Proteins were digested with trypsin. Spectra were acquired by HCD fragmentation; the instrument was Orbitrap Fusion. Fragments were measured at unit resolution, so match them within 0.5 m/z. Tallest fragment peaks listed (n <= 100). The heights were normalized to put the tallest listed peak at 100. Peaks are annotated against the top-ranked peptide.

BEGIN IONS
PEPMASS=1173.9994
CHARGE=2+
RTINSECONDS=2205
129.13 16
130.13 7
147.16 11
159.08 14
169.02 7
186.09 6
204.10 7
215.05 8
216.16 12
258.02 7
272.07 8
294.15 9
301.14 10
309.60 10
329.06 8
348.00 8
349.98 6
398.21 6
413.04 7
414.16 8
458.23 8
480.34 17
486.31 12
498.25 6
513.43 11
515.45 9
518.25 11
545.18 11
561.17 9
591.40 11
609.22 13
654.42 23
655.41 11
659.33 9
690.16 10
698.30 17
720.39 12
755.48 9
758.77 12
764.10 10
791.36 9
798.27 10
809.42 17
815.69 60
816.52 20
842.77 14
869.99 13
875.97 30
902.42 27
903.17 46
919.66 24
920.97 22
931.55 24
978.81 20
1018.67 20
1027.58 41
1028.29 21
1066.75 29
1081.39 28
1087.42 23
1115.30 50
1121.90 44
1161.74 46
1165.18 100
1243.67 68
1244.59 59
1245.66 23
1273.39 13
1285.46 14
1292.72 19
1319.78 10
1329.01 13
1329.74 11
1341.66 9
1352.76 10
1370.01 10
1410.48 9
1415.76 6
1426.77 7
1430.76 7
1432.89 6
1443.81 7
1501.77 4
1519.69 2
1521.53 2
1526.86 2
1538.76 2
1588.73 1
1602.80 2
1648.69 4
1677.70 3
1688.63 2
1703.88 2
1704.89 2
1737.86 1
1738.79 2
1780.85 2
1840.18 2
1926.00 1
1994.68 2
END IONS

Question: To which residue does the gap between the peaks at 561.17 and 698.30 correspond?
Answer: A difference of 137.13 is observed; it matches histidine (H), residue mass 137.06.

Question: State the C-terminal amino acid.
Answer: Lysine (K).

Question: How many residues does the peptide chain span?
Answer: 19 amino acid residues.

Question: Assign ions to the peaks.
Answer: 147.16 = y1 +K, 294.15 = y2 +F, 480.34 = y3 +W, 609.22 = y4 +E, 809.42 = y6 +AE, 1319.78 = y10, 1066.75 = y17(2+), 216.16 = b2 +SQ, 329.06 = b3 +L, 458.23 = b4 +E, 561.17 = b5 +C, 698.30 = b6 +H, 1028.29 = b9 +SDQ, 1273.39 = b11 +NM, 1410.48 = b12 +H, 1538.76 = b13 +Q, 1738.79 = b15 +AE, 869.99 = b15(2+), 1027.58 = b17(2+) +EW, 129.13 = y1-H2O, 591.40 = y4-H2O, 720.39 = y5-H2O, 791.36 = y6-H2O, 1430.76 = y11-NH3, 1521.53 = b13-NH3, 301.14 = a3, 1165.18 = precursor-H2O(2+), 159.08 = immonium W

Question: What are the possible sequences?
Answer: SQLECHSDQNMHQAEEWFK 0.99

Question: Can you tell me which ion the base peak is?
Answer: The m/z 1165.18 peak is precursor-H2O(2+), meaning the whole peptide after loss of water.